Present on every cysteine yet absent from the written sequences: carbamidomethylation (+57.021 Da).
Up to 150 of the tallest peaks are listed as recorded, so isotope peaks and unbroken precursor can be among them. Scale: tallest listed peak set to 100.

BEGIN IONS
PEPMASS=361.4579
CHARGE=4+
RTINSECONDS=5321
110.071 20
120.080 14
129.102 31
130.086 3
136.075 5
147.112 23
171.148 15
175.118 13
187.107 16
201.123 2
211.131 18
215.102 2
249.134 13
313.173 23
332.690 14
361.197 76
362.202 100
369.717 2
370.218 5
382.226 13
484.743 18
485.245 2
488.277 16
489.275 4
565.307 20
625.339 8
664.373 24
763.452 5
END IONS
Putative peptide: KHSIDVVVDRFK
Confidence: good, 90%
Also possible: none
Modifications: none
Molecular formula: C65H107N19O18
Calculated mass: 1441.8041 Da
Precursor error: -1.1 ppm
Matched intensity: 40%
Cleavages seen: 4 of 11
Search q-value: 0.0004
Protein: UvrABC system protein A (uvrA, Q88QK7)
Protein's organism: Pseudomonas putida
Measured neutral mass: 1441.802 Da
Residues whose order the peaks leave open: K1-V6, D9-F11
Fragment matches: 110.071: H immonium | 120.080: F immonium | 129.102: y1-18 | 130.086: y1-17 | 147.112: y1 | 187.107: int DV-28 | 201.123: int SI | 215.102: int DV | 249.134: b2-17 | 332.690: y5^2 | 382.226: y6^2 | 565.307: y4 | 664.373: y5 | 763.452: y6

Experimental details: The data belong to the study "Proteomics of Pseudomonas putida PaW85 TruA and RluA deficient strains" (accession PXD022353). Taxon: Pseudomonas putida KT2440. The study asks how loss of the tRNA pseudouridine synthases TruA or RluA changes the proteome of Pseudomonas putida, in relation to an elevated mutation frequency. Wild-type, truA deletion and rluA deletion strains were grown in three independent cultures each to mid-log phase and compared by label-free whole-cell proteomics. The enzyme used for digestion was trypsin. Measurements were performed with LTQ Orbitrap XL as the instrument.